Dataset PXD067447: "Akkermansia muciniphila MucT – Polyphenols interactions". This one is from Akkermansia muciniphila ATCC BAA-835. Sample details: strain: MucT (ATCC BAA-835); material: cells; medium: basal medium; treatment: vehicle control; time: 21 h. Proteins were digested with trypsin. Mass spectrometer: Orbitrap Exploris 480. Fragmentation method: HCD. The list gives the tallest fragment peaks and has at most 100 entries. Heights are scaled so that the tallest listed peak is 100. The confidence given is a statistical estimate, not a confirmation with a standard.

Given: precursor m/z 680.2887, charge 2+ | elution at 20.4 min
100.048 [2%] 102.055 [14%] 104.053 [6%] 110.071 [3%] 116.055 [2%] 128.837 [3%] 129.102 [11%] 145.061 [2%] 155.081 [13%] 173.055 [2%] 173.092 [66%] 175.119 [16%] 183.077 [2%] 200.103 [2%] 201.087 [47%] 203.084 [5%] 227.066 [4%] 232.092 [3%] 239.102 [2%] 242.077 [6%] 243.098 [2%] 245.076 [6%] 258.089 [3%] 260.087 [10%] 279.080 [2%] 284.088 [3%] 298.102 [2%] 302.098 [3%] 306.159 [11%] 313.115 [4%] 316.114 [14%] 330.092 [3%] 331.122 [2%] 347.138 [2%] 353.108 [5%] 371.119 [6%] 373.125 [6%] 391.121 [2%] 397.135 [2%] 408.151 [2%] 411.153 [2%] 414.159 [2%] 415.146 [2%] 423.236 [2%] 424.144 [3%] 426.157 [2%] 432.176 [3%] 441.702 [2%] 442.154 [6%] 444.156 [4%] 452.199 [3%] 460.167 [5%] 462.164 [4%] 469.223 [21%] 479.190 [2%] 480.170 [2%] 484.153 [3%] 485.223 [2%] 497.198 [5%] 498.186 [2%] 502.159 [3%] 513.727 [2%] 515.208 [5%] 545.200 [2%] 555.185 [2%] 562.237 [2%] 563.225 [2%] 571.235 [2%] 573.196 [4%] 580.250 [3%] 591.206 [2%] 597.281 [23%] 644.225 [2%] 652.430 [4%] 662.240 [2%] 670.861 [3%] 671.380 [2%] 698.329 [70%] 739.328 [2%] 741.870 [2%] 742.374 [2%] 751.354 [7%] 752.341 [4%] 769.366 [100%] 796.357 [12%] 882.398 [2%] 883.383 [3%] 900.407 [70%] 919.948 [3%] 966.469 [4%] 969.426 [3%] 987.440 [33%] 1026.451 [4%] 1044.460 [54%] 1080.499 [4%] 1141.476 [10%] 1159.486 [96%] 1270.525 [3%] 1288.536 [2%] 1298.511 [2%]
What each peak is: {"175.119": "y1", "306.159": "y2", "469.223": "y3", "597.281": "y4", "698.329": "y5", "769.366": "y6", "900.407": "y7", "987.440": "y8", "1044.460": "y9", "1159.486": "y10", "580.250": "y10^2", "1288.536": "y11", "201.087": "b2", "316.114": "b3", "460.167": "b5", "591.206": "b6", "662.240": "b7", "452.199": "y3-NH3", "751.354": "y6-H2O", "752.341": "y6-NH3", "882.398": "y7-H2O", "883.383": "y7-NH3", "441.702": "y7-H2O^2", "969.426": "y8-H2O", "1026.451": "y9-H2O", "513.727": "y9-H2O^2", "1141.476": "y10-H2O", "1270.525": "y11-H2O", "183.077": "b2-H2O", "298.102": "b3-H2O", "442.154": "b5-H2O", "573.196": "b6-H2O", "173.092": "a2", "145.061": "int(GS)", "173.055": "int(DG)", "203.084": "int(MA)", "227.066": "int(ED-H2O)", "242.077": "int(DGS-H2O)", "245.076": "int(ED)", "260.087": "int(DGS)", "284.088": "int(EDG-H2O)", "302.098": "int(EDG)", "347.138": "int(GSMA)", "102.055": "Imm-E", "104.053": "Imm-M"}
Putative IDs:
1. AEDGSMATQYMR - very high, 99%
Mods: none
Backbone bonds with an ion: 11 of 11
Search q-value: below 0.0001
Protein: Alpha-glucan phosphorylase (Amuc_0235, B2UMC9)
Protein positions: 79-90
Species: Akkermansia muciniphila
Order not shown by the fragments: none